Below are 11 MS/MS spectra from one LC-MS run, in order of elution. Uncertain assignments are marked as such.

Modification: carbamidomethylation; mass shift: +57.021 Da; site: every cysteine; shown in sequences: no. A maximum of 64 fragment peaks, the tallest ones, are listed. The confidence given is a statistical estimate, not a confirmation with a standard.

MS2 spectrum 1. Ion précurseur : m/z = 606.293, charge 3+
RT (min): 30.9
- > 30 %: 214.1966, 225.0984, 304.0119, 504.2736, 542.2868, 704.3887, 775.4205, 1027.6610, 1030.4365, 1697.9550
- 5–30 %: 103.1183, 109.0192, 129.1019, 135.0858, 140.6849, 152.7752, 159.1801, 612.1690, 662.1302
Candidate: SHSAAAQGGM[+15.9949]QASLGNSVK, 60%
Peaks accounted for: 504.27: y5, 704.39: y7, 775.42: y8, 225.10: b2, 129.10: y1-18

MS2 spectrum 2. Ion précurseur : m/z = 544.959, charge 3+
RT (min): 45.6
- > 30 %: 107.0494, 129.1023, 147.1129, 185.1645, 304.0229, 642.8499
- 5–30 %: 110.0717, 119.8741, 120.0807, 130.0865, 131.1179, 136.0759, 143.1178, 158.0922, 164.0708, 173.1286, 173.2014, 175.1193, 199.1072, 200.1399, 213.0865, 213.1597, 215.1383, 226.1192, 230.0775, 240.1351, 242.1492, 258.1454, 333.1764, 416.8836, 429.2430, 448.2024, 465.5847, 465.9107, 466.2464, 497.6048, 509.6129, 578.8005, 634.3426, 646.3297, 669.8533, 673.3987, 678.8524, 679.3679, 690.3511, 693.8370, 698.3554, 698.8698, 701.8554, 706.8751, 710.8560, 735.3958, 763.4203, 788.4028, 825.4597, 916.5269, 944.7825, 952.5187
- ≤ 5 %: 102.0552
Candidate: VLEM[+15.9949]LDKDKEIQR, 90%
Order not shown by the fragments: V1-L2, M4-D6, K7-D8, K9-Q12
Peaks accounted for: 175.12: y1, 673.40: y5, 916.53: y7, 646.33: y10^2+, 710.86: y11^2+, 213.16: b2, 158.09: y1-17, 701.86: y11-18^2+, 185.16: a2, 102.06: imm(E)

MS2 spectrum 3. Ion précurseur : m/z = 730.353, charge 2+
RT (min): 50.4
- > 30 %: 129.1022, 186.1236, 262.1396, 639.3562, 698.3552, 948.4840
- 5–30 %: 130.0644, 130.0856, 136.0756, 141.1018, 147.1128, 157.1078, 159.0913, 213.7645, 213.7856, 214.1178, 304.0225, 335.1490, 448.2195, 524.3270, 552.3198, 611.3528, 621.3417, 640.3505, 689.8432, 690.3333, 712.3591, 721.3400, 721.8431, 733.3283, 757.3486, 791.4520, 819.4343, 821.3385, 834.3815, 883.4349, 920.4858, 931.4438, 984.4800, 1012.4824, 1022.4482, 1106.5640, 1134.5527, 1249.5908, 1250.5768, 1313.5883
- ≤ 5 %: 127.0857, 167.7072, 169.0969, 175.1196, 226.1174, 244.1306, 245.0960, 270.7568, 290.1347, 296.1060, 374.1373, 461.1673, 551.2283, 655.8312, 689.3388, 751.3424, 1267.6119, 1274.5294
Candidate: RPAGGISPM[+15.9949]EWDK, 99%
Protein match: N-acetylneuraminate synthase (neuB, A0AAI8MNA6); Order not shown by the fragments: R1-I6, P8-M9
Peaks accounted for: 147.11: y1, 262.14: y2, 448.22: y3, 821.34: y6, 552.32: b6, 639.36: b7, 883.43: b9, 1012.48: b10, 1313.59: b12, 129.10: y1-18, 130.09: y1-17, 244.13: y2-18, 757.35: y6-64, 621.34: b7-18, 948.48: b10-64, 1249.59: b12-64, 524.33: a6, 698.36: parent-64^2+, 721.34: parent-18^2+, 721.84: parent-17^2+, 226.12: int(PAG), 374.14: int(PM[+15.9949]E), 461.17: int(SPM[+15.9949]E), 159.09: imm(W)

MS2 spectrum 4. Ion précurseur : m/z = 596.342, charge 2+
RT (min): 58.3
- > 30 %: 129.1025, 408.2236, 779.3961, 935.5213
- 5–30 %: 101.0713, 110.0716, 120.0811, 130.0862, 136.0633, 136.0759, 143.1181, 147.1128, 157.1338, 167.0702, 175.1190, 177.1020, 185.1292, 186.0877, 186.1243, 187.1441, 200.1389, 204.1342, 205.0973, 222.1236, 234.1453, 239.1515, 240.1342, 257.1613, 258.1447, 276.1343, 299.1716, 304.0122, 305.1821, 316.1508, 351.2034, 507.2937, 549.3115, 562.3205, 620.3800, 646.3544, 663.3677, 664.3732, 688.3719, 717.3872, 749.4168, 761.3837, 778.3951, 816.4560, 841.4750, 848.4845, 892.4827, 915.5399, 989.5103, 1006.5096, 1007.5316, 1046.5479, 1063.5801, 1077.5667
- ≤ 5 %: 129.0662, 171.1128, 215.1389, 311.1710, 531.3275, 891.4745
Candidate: KQSVELVGFGK, 99%
Protein match: DNA-binding protein HU (hup, A0AAI8QHU3); Order not shown by the fragments: none
Peaks accounted for: 147.11: y1, 204.13: y2, 351.20: y3, 408.22: y4, 507.29: y5, 620.38: y6, 749.42: y7, 848.48: y8, 935.52: y9, 1063.58: y10, 257.16: b2, 841.48: b8, 129.10: y1-18, 130.09: y1-17, 186.12: y2-18, 1046.55: y10-17, 239.15: b2-18, 240.13: b2-17, 316.15: int(SVE), 101.07: imm(Q), 120.08: imm(F)
Probably mixed in: IANIDTGSLASK [z=2] - 185.13: b2, 234.15: y2, 299.17: b3, 305.18: y3, 562.32: y6, 663.37: y7, 778.40: y8, 891.47: y9

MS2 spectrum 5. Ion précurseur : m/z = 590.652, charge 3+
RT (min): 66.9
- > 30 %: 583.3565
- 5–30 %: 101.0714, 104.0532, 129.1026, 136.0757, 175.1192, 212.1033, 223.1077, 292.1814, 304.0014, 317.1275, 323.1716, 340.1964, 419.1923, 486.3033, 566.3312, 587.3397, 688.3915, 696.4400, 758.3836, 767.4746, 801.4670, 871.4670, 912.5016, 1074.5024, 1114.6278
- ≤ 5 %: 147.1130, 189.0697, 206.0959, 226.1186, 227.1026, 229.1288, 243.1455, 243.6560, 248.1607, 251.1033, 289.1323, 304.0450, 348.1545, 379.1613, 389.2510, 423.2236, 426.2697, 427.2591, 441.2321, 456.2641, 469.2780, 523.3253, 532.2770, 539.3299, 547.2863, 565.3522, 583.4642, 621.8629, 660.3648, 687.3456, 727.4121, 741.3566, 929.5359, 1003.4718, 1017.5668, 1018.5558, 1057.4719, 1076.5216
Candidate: MGQPNKPSYAIPPTIR, 99%
Protein match: Pyridine nucleotide-disulfide oxidoreductase (trxB_2, A0AAI8ML46); Order not shown by the fragments: M1-G2, P4-N5, S8-Y9, T14-I15
Peaks accounted for: 175.12: y1, 389.25: y3, 486.30: y4, 243.66: y4^2+, 583.36: y5, 292.18: y5^2+, 696.44: y6, 767.47: y7, 1017.57: y9, 1114.63: y10, 621.86: y11^2+, 727.41: y13^2+, 189.07: b2, 317.13: b3, 1003.47: b9, 1074.50: b10, 469.28: y4-17, 566.33: y5-17, 1057.47: b10-17, 289.13: a3, 212.10: int(PN), 223.11: int(SY-28), 226.12: int(QP), 243.15: int(NK), 251.10: int(SY), 340.20: int(PNK), 348.15: int(PSY), 419.19: int(PSYA), 532.28: int(PSYAI), 687.35: int(PNKPSY), 101.07: imm(Q), 104.05: imm(M), 136.08: imm(Y)

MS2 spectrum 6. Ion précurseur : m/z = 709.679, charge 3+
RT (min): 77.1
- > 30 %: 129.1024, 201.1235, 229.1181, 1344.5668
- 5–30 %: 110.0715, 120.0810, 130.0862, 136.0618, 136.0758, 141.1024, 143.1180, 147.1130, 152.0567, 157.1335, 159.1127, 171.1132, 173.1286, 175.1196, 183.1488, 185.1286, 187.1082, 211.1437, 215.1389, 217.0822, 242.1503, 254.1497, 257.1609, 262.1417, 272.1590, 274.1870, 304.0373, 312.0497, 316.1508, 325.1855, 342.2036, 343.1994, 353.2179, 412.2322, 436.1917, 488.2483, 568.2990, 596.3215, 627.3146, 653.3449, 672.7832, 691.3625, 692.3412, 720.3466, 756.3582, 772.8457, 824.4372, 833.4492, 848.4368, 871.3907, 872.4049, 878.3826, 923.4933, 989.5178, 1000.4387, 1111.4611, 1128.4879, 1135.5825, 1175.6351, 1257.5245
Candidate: DIIAGITVSEQEDENTHQK, 99%
Protein match: Multifunctional fusion protein (rpoB, A0ABN0B7Z4); Order not shown by the fragments: D1-I2, A4-I6, T7-V8, N15-T16, H17-Q18
Peaks accounted for: 147.11: y1, 412.23: y3, 627.31: y5, 756.36: y6, 871.39: y7, 436.19: y7^2+, 1000.44: y8, 1128.49: y9, 1257.52: y10, 1344.57: y11, 672.78: y11^2+, 772.85: y13^2+, 229.12: b2, 342.20: b3, 129.10: y1-18, 130.09: y1-17, 257.16: y2-18, 1111.46: y9-17, 201.12: a2, 242.15: int(IAG), 254.15: int(GIT-18), 272.16: int(GIT), 316.15: int(VSE), 343.20: int(AGIT), 110.07: imm(H)

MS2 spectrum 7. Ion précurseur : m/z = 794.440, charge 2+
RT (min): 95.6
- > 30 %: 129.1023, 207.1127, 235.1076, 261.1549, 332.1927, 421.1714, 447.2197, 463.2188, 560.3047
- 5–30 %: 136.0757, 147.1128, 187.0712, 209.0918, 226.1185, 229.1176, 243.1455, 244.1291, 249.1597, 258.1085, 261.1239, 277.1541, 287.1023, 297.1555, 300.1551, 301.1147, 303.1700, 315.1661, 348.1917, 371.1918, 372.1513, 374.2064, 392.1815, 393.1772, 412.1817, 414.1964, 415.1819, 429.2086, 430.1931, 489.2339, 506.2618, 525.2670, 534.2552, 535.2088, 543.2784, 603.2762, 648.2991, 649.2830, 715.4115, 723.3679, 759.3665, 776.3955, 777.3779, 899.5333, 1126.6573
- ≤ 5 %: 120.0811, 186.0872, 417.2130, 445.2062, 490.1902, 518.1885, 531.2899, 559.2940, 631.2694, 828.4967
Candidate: STSSVNLAIALAQQGK, 90%
Order not shown by the fragments: S1-V5, N6-L7, A10-L11, A12-Q13, Q14-G15
Peaks accounted for: 147.11: y1, 332.19: y3, 531.29: y5, 715.41: y7, 828.50: y8, 899.53: y9, 1126.66: y11, 129.10: y1-18, 315.17: y3-17, 258.11: b3-18

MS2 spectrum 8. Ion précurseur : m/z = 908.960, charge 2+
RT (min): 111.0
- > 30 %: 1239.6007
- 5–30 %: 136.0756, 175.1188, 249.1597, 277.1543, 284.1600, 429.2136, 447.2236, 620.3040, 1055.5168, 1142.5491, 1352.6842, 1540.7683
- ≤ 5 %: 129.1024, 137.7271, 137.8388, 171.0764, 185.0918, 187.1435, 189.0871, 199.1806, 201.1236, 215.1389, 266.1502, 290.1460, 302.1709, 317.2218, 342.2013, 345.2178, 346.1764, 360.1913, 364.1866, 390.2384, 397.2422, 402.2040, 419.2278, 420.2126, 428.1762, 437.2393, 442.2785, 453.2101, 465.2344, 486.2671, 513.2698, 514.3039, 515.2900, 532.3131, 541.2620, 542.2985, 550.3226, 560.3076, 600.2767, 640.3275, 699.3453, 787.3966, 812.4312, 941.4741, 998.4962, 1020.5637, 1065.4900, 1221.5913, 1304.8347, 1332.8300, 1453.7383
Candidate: YISTLPSGGEIVFYDR, 99%
Protein match: ADP/GDP-polyphosphate phosphotransferase (ppk2, A0AAI8MHA8); Order not shown by the fragments: Y1-I2
Peaks accounted for: 175.12: y1, 290.15: y2, 453.21: y3, 600.28: y4, 699.35: y5, 812.43: y6, 941.47: y7, 998.50: y8, 1055.52: y9, 1142.55: y10, 1239.60: y11, 620.30: y11^2+, 1352.68: y12, 1453.74: y13, 1540.77: y14, 277.15: b2, 364.19: b3, 465.23: b4, 1221.59: y11-18, 346.18: b3-18, 447.22: b4-18, 560.31: b5-18, 249.16: a2, 437.24: a4, 171.08: int(ST-18), 185.09: int(PS), 187.14: int(TL-28), 189.09: int(ST), 201.12: int(IS), 215.14: int(TL), 284.16: int(IST-18), 302.17: int(IST), 342.20: int(EIV), 428.18: int(PSGGE), 541.26: int(PSGGEI), 136.08: imm(Y)

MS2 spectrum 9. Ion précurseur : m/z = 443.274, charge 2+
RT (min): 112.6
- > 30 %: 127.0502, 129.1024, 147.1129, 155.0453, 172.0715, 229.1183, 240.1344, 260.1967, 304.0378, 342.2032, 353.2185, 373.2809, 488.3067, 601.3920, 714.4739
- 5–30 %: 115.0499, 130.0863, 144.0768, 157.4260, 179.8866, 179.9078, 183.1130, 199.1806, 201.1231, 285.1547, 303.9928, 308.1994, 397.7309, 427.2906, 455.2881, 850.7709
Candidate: GNLLDLLK, 99%
Protein match: Uridylate kinase (pyrH, A0AAI8QGE7); Order not shown by the fragments: G1-N2
Peaks accounted for: 147.11: y1, 260.20: y2, 373.28: y3, 488.31: y4, 601.39: y5, 714.47: y6, 172.07: b2, 285.15: b3, 129.10: y1-18, 130.09: y1-17, 155.05: b2-17, 144.08: a2, 201.12: int(LD-28), 229.12: int(LD), 342.20: int(LLD), 455.29: int(LLDL)

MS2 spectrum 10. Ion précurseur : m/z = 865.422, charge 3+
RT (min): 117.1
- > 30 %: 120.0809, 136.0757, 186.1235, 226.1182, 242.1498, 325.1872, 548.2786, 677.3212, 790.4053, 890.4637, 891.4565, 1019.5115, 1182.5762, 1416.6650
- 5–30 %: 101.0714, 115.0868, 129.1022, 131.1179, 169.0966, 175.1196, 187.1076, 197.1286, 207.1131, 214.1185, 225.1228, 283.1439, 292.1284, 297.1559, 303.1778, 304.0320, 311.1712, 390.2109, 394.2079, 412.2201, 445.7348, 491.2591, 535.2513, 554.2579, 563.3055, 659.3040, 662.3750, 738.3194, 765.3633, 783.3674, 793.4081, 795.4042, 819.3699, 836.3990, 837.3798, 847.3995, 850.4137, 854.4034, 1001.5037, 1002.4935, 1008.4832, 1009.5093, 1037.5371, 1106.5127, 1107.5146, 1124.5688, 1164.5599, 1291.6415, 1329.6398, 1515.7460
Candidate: VSSNFTFAPQVSFYQTIEGTSGAR, 99%
Protein match: Outer membrane protein (HCBAA847_1133, A0AAI8QH29); Order not shown by the fragments: V1-S2, S3-F5, T6-F7, P9-Q10, G22-A23
Peaks accounted for: 175.12: y1, 303.18: y3, 390.21: y4, 491.26: y5, 548.28: y6, 677.32: y7, 790.41: y8, 891.46: y9, 1019.51: y10, 1182.58: y11, 1329.64: y12, 1416.67: y13, 1515.75: y14, 187.11: b2, 535.25: b5, 783.37: b7, 854.40: b8, 1001.50: y10-18, 1002.49: y10-17, 1164.56: y11-18, 169.10: b2-18, 765.36: b7-18, 836.40: b8-18, 837.38: b8-17, 226.12: int(PQ), 292.13: int(YQ), 297.16: int(APQ), 325.19: int(PQV), 412.22: int(PQVS), 101.07: imm(Q), 120.08: imm(F), 136.08: imm(Y)

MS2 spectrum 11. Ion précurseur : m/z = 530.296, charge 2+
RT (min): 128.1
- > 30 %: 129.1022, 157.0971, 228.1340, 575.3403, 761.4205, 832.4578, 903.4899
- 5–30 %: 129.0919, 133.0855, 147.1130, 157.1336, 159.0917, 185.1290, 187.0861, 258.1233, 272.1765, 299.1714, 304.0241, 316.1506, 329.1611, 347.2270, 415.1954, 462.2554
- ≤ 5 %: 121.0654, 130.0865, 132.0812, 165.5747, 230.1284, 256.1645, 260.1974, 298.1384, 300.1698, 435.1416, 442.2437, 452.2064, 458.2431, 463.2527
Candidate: NLDLIACLK, 90%
Protein match: Laccase domain-containing protein (HCBAA847_0637, A0AAI8MM75); Order not shown by the fragments: N1-L2, D3-C7
Peaks accounted for: 147.11: y1, 260.20: y2, 832.46: y7, 228.13: b2, 129.10: y1-18, 130.09: y1-17

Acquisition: The specimen is from Helicobacter cinaedi CCUG 18818 = ATCC BAA-847. Recorded for this sample: strain: ATCC BAA-847. Proteins were subjected to digestion with trypsin. Spectrometer: Q Exactive HF.